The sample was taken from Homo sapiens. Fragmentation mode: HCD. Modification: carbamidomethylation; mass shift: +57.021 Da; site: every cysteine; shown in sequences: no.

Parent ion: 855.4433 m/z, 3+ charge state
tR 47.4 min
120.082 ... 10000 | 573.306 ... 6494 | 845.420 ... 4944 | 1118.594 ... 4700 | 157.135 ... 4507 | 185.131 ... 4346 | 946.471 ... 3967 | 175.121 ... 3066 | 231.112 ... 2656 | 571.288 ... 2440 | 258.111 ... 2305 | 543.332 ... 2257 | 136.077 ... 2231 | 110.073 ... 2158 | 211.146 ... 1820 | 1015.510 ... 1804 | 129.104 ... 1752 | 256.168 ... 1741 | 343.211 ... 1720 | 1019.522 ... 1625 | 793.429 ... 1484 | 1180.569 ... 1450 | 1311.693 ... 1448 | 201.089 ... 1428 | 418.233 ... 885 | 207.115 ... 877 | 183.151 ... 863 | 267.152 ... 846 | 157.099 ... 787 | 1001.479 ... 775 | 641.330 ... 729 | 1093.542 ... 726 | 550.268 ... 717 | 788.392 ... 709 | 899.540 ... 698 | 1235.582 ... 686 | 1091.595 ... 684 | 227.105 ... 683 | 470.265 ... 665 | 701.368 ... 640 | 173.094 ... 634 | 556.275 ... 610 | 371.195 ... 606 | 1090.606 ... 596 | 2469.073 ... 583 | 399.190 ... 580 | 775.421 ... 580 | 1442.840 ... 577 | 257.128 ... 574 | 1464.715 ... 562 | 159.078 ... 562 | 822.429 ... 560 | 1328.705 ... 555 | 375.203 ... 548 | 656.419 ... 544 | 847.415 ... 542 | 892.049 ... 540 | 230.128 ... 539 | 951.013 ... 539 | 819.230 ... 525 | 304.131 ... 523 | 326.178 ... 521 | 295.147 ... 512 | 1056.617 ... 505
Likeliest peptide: (ac)-GEALVSHPEVPLISFTGSQPTAER (confidence 0.90)
PTMs: acetylation on the N-terminus | Formula: C113H178N30O38 | Calculated monoisotopic mass: 2563.2918 Da | Share of listed intensity explained: 40% | Source protein: 2-aminomuconic semialdehyde dehydrogenase (ALDH8A1, Q9H2A2) | Protein positions: 215-238 | Organism: Homo sapiens | Order taken from the database: G1-I13, P20-T21, A22-E23
Peak annotations: 110.073 -> immonium H | 120.082 -> immonium F | 175.121 -> y1 | 201.089 -> a2 | 375.203 -> y3 | 399.190 -> PTAE internal | 556.275 -> y5-NH3 | 573.306 -> y5 | 701.368 -> y6 | 788.392 -> y7 | 793.429 -> y15-NH3++ | 845.420 -> y8 | 946.471 -> y9 | 1093.542 -> y10 | 1180.569 -> y11